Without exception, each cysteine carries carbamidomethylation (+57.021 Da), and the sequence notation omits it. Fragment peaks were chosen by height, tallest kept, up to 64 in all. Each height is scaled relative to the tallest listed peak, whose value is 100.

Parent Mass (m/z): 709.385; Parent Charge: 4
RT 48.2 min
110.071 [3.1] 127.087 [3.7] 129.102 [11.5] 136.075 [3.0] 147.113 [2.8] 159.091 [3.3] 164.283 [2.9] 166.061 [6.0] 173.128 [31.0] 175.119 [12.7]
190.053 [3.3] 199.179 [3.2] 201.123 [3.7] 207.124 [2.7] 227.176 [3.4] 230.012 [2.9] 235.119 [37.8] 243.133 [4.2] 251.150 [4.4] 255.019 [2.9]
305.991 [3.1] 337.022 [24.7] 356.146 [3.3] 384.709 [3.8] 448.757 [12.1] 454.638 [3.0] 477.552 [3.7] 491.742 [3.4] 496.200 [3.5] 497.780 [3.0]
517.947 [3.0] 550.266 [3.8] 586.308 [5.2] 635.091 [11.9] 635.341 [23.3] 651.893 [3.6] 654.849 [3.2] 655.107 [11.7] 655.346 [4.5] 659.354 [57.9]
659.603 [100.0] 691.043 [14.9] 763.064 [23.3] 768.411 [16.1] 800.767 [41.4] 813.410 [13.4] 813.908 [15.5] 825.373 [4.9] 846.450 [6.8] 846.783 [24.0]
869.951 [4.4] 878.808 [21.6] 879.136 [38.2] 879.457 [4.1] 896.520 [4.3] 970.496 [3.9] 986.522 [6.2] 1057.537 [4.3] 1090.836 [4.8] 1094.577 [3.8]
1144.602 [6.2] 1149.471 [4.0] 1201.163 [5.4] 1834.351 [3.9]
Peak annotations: y1+ +R (175.119); y6+ (768.411); y6++ (384.709); y7++ +K (448.757); y15++ (986.522); y16+++ +V (691.043); y18+++ +TD (763.064); y19+++ +I (800.767); y20+++ +H (846.450); y20++++ (635.091); y21+++ +P (878.808); y21++++ (659.354); b2+ +SL (201.123); a2+ (173.128); imm. H (110.071); imm. Y (136.075); imm. W (159.091); y20++++ isotope (635.341); y21++++ isotope (659.603); y21+++ isotope (879.136)
Best candidate: SLPHITDVSWRLEYQIKTNQLHR (confidence 0.90)
Calculated mass: 2833.4987 Da | Explained intensity: 61% | Protein: COMM domain-containing protein 3 (COMMD3, Q9UBI1) | Residues: 121-143

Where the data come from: Biological source: Homo sapiens. Peptides were produced with trypsin as the protease. For these spectra the fragmentation method was HCD.